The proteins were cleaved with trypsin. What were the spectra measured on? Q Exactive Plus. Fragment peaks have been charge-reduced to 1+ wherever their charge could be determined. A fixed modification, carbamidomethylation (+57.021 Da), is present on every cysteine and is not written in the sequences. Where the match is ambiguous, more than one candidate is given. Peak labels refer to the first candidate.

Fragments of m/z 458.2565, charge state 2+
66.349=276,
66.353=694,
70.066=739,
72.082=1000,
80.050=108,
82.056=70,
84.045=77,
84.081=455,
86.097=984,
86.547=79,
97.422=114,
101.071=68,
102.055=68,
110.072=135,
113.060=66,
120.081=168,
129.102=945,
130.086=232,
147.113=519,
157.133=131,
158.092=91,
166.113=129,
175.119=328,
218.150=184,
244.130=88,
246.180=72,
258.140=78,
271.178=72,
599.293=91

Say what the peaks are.
147.113 → y1
218.150 → y2
244.130 → b3
599.293 → b6
129.102 → y1-H2O
130.086 → y1-NH3
72.082 → imm V
84.081 → imm K-NH3
110.072 → imm H
120.081 → imm F

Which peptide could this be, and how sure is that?
SGVAHFVAK (0.98)

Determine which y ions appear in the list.
y1 and y2.

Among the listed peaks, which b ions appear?
b3 and b6.

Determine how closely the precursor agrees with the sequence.
The error is +1.1 ppm, given a calculated m/z of 458.2560.